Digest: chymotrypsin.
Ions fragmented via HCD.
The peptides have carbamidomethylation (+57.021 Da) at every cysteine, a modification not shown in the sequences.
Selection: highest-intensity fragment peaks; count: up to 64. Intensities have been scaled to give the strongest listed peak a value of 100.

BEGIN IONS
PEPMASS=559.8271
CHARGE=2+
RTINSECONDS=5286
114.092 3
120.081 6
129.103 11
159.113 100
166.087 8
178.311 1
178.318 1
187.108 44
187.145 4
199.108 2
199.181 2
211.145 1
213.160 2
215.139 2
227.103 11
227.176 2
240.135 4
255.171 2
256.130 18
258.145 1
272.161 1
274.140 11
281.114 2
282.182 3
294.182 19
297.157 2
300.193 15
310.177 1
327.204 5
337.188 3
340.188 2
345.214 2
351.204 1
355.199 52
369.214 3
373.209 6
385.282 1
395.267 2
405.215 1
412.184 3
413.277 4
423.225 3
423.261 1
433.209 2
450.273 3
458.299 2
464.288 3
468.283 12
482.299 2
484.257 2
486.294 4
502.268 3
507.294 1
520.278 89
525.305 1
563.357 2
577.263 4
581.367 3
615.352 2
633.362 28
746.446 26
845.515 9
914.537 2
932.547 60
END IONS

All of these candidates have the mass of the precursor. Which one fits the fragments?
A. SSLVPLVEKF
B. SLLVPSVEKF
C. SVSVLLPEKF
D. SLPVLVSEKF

C = SVSVLLPEKF. Matched ions (b and y): 3 for A, 4 for B, 13 for C and 3 for D.

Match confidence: near certain
Fragment ions: a2 = 159.11, y4 = 520.28, y8 = 932.55, b4-H2O = 355.20, b2 = 187.11, y5 = 633.36, y6 = 746.45, y2 = 294.18, b3-H2O = 256.13, internal-SVL = 300.19, b5-H2O = 468.28, internal-PE = 227.10, b3 = 274.14, y7 = 845.52, y1 = 166.09, b4 = 373.21, imm(F) = 120.08, internal-SVLL = 413.28, b5 = 486.29, internal-EK-H2O = 240.14, b6-H2O = 581.37, internal-SVL-H2O = 282.18, y4-H2O = 502.27, y3 = 423.23, internal-LL = 227.18, a4 = 345.21, a5 = 458.30, internal-LPE = 340.19, y8-H2O = 914.54, y5-H2O = 615.35, internal-VL = 213.16, internal-PE-CO = 199.11, internal-LL-CO = 199.18, y3-H2O = 405.22, internal-LP = 211.15, internal-EK = 258.15, y7 2+ = 423.26